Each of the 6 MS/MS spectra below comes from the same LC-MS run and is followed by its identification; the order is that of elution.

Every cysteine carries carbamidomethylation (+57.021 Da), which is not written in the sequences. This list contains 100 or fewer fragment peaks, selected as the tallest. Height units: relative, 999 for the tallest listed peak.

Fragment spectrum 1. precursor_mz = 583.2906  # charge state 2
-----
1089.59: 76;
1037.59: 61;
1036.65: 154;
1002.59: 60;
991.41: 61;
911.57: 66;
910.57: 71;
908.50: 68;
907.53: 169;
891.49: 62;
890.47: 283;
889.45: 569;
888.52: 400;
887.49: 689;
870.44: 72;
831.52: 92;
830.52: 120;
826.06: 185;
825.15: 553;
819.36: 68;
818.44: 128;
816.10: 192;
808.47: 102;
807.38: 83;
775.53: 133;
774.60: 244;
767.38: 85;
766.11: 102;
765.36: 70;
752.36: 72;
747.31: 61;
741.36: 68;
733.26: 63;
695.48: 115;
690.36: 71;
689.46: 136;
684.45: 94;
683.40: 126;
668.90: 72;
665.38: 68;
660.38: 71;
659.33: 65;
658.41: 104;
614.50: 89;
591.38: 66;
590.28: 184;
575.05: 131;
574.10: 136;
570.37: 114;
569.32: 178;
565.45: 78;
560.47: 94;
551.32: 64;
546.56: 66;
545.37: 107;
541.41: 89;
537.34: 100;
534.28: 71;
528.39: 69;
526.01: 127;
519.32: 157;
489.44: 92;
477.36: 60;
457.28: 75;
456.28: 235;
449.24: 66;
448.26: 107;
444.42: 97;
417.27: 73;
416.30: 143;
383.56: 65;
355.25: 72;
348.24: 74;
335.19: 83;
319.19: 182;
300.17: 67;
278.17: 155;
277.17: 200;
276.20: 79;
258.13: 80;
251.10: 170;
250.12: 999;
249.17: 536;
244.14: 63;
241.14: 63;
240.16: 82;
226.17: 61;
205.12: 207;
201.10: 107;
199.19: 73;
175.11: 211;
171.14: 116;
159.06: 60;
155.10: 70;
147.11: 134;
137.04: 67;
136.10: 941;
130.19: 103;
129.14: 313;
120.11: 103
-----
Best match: YLAEVAAGDEK
Conf.: 0.99
Could also be: none in contention
Backbone bonds with an ion: 9 of 10 | Order taken from the database: G8-D9
Explained peaks:
y1 147.11
y2 276.20
y4 448.26
y5 519.32
y6 590.28
y7 689.46
y8 818.44
y9 889.45
y10 1002.59
b2 277.17
b3 348.24
b4 477.36
y1-H2O 129.14
y2-H2O 258.13
a2 249.17
y6 M+1 591.38
y8 M+1 819.36

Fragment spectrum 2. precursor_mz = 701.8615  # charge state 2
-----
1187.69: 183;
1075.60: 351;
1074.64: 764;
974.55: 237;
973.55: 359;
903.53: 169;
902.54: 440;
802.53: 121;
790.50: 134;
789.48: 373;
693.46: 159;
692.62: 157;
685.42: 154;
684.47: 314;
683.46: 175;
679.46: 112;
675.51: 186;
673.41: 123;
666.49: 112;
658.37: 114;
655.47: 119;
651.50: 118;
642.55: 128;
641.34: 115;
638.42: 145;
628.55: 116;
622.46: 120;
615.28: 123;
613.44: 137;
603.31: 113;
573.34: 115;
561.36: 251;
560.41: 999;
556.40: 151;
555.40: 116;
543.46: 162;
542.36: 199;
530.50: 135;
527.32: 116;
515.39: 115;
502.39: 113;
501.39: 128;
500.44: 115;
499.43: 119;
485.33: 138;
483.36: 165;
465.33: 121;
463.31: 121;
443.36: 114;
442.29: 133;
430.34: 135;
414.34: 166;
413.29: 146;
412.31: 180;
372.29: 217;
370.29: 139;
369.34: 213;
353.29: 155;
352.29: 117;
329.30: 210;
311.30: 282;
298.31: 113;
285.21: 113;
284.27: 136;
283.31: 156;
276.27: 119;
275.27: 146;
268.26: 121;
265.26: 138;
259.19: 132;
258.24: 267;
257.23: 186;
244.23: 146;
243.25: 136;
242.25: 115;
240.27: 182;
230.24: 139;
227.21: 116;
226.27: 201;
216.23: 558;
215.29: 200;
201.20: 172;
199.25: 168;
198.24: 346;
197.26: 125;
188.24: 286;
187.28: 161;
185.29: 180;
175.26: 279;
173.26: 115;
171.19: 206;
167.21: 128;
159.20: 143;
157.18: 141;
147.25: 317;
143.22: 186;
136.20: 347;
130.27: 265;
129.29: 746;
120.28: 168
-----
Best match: NTITAINDPTNTK
Conf.: 0.99
Could also be: none in contention
Backbone bonds with an ion: 9 of 12 | Protein match: Metalloendopeptidase (A0A913Y2P2) | Species: Exaiptasia diaphana | Order taken from the database: N1-T2, T10-T12
Explained peaks:
y1 147.25
y4 463.31
y5 560.41
y6 675.51
y7 789.48
y8 902.54
y9 973.55
y10 1074.64
y11 1187.69
b2 216.23
b3 329.30
b4 430.34
b5 501.39
y1-H2O 129.29
y2-H2O 230.24
y5-H2O 542.36
y6-NH3 658.37
b2-H2O 198.24
b3-H2O 311.30
b4-H2O 412.31
b5-H2O 483.36
a2 188.24
y5 M+1 561.36
y7 M+1 790.50
y8 M+1 903.53
y9 M+1 974.55
y10 M+1 1075.60

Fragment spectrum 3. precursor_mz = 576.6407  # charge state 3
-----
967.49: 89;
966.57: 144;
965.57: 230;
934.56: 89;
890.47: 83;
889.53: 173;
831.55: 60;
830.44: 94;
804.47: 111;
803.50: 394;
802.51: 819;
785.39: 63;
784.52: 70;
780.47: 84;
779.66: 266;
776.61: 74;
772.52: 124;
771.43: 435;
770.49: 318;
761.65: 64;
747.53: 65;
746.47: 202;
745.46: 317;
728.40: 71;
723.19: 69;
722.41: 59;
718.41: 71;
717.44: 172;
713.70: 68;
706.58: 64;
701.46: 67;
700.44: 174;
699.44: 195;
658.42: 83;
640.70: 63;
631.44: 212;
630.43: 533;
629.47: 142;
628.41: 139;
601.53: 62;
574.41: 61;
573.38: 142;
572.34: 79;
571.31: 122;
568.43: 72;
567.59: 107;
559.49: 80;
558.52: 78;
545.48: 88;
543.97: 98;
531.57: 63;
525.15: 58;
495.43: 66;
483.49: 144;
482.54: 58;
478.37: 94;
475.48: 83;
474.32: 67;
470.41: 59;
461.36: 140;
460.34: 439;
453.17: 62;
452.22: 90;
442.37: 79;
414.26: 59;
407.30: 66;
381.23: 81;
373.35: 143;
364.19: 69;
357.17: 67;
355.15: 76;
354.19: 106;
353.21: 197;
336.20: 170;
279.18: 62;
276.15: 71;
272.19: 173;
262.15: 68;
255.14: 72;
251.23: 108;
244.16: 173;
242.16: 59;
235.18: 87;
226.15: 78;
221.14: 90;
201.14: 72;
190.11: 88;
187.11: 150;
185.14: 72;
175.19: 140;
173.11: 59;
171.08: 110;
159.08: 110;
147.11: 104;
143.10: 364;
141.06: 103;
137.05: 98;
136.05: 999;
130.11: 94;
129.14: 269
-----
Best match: AVNEIDKQLGFQHTK
Conf.: 0.90
Could also be: none in contention
Backbone bonds with an ion: 9 of 14 | Protein match: Arginine kinase (A0A913WVJ4) | Species: Exaiptasia diaphana | Order taken from the database: A1-V2, G10-T14
Explained peaks:
y1 147.11
y6 717.44
y7 830.44
y9 2+ 543.97
y10 2+ 601.53
y12 2+ 722.41
y13 2+ 779.66
b2 171.08
b4 414.26
b7 770.49
y1-H2O 129.14
y6-H2O 699.44
a2 143.10
y6 M+1 718.41
y7 M+1 831.55

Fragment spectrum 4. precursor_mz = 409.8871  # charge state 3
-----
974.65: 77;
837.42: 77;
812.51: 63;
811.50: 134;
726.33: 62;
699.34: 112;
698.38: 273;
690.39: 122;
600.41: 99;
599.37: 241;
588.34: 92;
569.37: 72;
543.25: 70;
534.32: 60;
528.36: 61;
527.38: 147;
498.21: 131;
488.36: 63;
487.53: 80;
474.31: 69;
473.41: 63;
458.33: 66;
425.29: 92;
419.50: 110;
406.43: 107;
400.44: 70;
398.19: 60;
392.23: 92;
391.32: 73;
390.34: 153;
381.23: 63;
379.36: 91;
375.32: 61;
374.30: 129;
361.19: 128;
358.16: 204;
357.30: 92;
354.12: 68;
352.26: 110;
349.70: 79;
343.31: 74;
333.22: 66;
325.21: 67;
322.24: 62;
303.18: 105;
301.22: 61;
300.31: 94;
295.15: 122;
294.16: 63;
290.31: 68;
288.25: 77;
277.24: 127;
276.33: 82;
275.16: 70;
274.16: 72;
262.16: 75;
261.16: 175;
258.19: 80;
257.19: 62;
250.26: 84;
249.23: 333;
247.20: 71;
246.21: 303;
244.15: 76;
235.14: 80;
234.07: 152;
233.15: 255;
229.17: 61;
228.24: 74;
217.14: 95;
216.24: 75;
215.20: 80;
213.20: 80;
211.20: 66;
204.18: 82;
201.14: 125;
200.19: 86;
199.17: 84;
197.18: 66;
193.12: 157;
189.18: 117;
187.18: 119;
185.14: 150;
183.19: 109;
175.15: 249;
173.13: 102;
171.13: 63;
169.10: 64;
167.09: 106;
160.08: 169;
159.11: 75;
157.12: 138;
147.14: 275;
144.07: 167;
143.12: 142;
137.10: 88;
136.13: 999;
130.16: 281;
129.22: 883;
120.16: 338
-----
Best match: GVPYLVTHDAR
Conf.: 0.99
Could also be: none in contention
Backbone bonds with an ion: 9 of 10 | Protein match: 40S ribosomal protein S4 (A0A913XD93) | Species: Exaiptasia diaphana | Order taken from the database: G1-V2
Explained peaks:
y1 175.15
y2 246.21
y3 361.19
y4 498.21
y5 599.37
y5 2+ 300.31
y6 698.38
y6 2+ 349.70
y7 811.50
y7 2+ 406.43
y8 974.65
b2 157.12
b8-H2O 2+ 425.29
a2 129.22
b10 2+ or y9-H2O 2+ 527.38
imm(Y) 136.13
y5 M+1 600.41
y6 M+1 699.34
y7 M+1 812.51

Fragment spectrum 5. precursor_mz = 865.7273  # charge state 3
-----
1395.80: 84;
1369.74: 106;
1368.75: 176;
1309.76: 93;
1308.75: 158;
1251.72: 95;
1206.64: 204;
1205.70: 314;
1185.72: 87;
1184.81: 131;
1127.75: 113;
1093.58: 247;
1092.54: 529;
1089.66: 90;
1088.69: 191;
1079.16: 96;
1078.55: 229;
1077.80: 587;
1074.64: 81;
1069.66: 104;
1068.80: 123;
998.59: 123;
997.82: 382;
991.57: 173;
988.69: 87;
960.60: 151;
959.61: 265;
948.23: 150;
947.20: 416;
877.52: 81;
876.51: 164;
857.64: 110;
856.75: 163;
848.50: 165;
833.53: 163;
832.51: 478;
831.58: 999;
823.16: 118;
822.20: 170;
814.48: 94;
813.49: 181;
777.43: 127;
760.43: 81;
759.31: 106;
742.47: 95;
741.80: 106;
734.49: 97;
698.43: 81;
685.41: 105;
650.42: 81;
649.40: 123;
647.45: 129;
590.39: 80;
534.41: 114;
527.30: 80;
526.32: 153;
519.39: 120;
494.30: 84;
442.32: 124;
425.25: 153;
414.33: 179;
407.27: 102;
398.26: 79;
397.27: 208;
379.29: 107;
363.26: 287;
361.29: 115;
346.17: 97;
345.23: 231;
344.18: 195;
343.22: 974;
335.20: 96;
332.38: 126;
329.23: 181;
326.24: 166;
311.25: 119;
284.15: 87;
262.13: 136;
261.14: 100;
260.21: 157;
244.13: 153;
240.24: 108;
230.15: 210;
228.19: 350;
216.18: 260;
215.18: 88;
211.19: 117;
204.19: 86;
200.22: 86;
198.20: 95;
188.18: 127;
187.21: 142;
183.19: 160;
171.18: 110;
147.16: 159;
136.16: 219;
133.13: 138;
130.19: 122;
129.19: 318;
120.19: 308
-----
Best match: LNDVCTYSCSSGYEKPSGAGTTLK
Conf.: 0.99
Could also be: none in contention
Backbone bonds with an ion: 18 of 23 | Order taken from the database: L1-N2, Y7-S10, G20-T21
Explained peaks:
y1 147.16
y2 260.21
y3 361.29
y5 519.39
y6 590.39
y7 647.45
y8 734.49
y9 831.58
y10 959.61
y11 1088.69
y12 1251.72
y13 1308.75
y14 1395.80
y14 2+ 698.43
y18 2+ 947.20
y19 2+ 997.82
y20 2+ 1077.80
y22 2+ 1184.81
b2 228.19
b3 343.22
b4 442.32
y1-H2O 129.19
b2-NH3 211.19
b3-NH3 326.24
b4-NH3 425.25
a2 200.22
a4 414.33
imm(Y) 136.16
y9 M+1 832.51
y10 M+1 960.60
y11 M+1 1089.66
y13 M+1 1309.76

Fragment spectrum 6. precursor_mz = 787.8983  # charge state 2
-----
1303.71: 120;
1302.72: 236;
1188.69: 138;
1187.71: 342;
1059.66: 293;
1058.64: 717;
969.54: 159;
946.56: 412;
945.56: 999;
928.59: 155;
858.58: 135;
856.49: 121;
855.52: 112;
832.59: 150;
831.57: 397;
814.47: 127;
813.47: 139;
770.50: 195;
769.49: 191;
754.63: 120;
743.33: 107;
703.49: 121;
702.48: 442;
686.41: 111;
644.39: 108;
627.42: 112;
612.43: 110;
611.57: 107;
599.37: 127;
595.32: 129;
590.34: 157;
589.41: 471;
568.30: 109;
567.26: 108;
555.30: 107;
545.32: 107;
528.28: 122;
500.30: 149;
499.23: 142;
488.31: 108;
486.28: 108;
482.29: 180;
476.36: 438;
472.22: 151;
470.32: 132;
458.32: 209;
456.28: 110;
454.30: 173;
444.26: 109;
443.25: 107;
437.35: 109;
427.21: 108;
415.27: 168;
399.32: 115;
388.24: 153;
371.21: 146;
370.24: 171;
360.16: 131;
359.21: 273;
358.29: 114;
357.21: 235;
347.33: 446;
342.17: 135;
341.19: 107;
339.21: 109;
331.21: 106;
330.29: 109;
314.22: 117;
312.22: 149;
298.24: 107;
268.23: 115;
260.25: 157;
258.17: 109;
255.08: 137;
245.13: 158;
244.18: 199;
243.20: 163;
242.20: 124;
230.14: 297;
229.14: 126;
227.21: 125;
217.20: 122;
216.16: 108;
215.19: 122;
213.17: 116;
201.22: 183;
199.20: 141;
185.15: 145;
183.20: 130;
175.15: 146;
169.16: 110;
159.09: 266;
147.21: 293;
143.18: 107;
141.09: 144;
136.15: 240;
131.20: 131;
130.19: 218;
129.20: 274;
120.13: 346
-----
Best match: GTNDELNELLESLK
Conf.: 0.99
Could also be: none in contention
Backbone bonds with an ion: 12 of 13 | Order taken from the database: G1-T2
Explained peaks:
y1 147.21
y2 260.25
y3 347.33
y4 476.36
y5 589.41
y6 702.48
y7 831.57
y8 945.56
y9 1058.64
y10 1187.71
y11 1302.72
b2 159.09
b4 388.24
y1-H2O 129.20
y2-H2O 242.20
y2-NH3 243.20
y3-NH3 330.29
y4-H2O 458.32
y7-H2O 813.47
y8-NH3 928.59
b2-H2O 141.09
b3-H2O 255.08
b4-H2O 370.24
b5-H2O 499.23
b5-NH3 500.30
y5 M+1 590.34
y6 M+1 703.49
y7 M+1 832.59
y8 M+1 946.56
y9 M+1 1059.66
y10 M+1 1188.69
y11 M+1 1303.71

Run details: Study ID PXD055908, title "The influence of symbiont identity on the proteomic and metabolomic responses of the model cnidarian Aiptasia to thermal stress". Sample from Exaiptasia diaphana. Sample details: material: host tissue fraction (symbionts removed). The protein sample was treated with trypsin for digestion. Acquisition details: instrument Orbitrap Fusion Lumos, fragmentation HCD. The fragment scans are low resolution (about ±0.5 m/z).